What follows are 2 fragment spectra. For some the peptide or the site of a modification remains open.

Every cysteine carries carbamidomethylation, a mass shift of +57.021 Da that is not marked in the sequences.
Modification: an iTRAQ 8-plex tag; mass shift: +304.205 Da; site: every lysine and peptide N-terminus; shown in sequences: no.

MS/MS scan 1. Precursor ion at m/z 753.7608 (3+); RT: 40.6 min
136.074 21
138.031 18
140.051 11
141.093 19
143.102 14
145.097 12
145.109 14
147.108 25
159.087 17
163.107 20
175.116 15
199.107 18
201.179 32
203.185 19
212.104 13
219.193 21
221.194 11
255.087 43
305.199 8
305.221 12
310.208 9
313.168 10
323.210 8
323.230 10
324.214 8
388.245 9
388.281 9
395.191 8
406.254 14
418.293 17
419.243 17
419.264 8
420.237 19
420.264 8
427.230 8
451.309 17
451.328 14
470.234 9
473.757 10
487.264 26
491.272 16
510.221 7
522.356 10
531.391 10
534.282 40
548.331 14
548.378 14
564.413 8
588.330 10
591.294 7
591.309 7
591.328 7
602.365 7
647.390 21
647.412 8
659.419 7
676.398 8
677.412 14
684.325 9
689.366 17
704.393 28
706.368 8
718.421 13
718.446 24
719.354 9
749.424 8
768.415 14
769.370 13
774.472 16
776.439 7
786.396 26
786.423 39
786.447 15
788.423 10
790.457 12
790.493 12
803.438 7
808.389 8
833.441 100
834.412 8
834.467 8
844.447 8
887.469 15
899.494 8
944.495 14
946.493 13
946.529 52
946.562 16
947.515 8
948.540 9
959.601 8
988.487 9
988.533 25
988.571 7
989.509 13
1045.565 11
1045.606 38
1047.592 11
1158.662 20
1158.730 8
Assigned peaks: {"y1 +R": 175.116, "y4 +PTN": 487.264, "y6 +TT": 689.366, "y7 +P": 786.423, "y8 +T": 887.469, "y9 +T": 988.487, "b1 +N": 419.264, "b2 +N(+0.98)": 534.282, "b3 +G": 591.309, "b4 +I": 704.393, "b5 +E": 833.441, "b6 +L": 946.529, "b7 +V": 1045.565, "b8 +L": 1158.662, "y4-17": 470.234, "y7-18": 768.415, "y7-17": 769.370, "a4": 676.398}
Proposed peptide: NN(+0.98)GIELVLLTTPTTPTNR
Probability correct: 65%
Close rivals: N(+0.98)NGIELVLLTTPTTPTNR, probability 35%
The site of the modification is ambiguous.

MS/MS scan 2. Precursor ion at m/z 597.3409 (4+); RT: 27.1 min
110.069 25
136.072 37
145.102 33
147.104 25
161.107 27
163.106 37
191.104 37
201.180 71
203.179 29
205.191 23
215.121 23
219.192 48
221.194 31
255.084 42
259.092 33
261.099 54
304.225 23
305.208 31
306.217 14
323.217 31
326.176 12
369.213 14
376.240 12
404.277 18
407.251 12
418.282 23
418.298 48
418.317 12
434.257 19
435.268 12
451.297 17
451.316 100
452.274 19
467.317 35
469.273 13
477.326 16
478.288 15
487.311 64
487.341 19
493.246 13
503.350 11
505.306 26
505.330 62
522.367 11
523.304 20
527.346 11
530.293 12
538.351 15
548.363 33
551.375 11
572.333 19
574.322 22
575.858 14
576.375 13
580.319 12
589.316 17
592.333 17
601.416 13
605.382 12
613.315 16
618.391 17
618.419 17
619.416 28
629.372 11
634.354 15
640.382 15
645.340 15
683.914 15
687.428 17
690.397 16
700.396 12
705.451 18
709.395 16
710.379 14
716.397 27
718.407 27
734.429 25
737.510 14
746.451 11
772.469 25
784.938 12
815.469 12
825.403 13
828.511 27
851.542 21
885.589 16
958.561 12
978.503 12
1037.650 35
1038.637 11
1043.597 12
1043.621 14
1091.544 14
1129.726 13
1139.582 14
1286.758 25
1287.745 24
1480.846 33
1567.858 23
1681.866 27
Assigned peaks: {"y1 +K": 451.316, "y2 +P": 548.363, "y4 +FR": 851.542, "y6 +SV": 1037.650, "y7^2 +I": 575.858, "y8^2 +Q(+0.98)": 640.382, "y9^2 +S": 683.914, "y10 +N": 1480.846, "y11 +S": 1567.858, "y11^3": 523.304, "b1 +L": 418.298, "b2 +S": 505.330, "b3 +L": 618.419, "b4 +S": 705.451, "b2-18": 487.311, "b4-18": 687.428, "a2": 477.326}
Proposed peptide: LSLSNSNSQ(+0.98)ISVFRPK
Probability correct: 40%
Close rivals: LSLSNSN(+0.98)SQISVFRPK, probability 35%; LSLSN(+0.98)SNSQISVFRPK, probability 15%; LSLSNSNSQISVFRPK at M+1, probability 5%

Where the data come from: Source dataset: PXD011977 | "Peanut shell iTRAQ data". The sample material stems from Arachis hypogaea. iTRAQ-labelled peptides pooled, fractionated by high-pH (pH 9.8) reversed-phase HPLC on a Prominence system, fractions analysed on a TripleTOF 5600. Sample conditions: run type: fraction series; material: shell; extract: high-pH reversed-phase peptide fraction; itraq channels: mixed treatment conditions. Digested with trypsin. The instrument used was TripleTOF 5600.